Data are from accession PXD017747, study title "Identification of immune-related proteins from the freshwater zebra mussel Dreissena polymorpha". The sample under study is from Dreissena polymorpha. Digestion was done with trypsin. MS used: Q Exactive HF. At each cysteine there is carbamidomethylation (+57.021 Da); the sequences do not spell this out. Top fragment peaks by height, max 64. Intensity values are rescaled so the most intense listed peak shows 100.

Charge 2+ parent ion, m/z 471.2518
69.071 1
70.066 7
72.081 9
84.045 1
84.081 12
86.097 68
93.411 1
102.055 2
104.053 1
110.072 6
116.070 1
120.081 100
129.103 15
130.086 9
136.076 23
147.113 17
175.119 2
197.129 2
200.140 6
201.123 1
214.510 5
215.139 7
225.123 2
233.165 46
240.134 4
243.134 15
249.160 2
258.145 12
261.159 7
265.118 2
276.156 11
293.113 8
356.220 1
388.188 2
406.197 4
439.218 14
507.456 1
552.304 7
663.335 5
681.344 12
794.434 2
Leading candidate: FIELYEK
Match probability: 99%
Could also be: none close
Modified residues: none
Elemental formula: C46H68N8O13
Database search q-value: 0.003
From protein: Transaldolase (DPMN_053772, A0A9D4HP54)
Protein's organism: Dreissena polymorpha
Order not shown by the fragments: none
Identified fragments:
  147.113 y1
  276.156 y2
  439.218 y3
  552.304 y4
  681.344 y5
  794.434 y6
  261.159 b2
  129.103 y1-H2O
  130.086 y1-NH3
  258.145 y2-H2O
  663.335 y5-H2O
  233.165 a2
  215.139 internal IE-CO
  225.123 internal IE-H2O
  243.134 internal IE
  265.118 internal YE-CO
  293.113 internal YE
  356.220 internal IEL
  388.188 internal ELY-H2O
  406.197 internal ELY
  84.045 Imm-E-H2O
  84.081 Imm-K-NH3
  86.097 Imm-L/I
  102.055 Imm-E
  120.081 Imm-F
  136.076 Imm-Y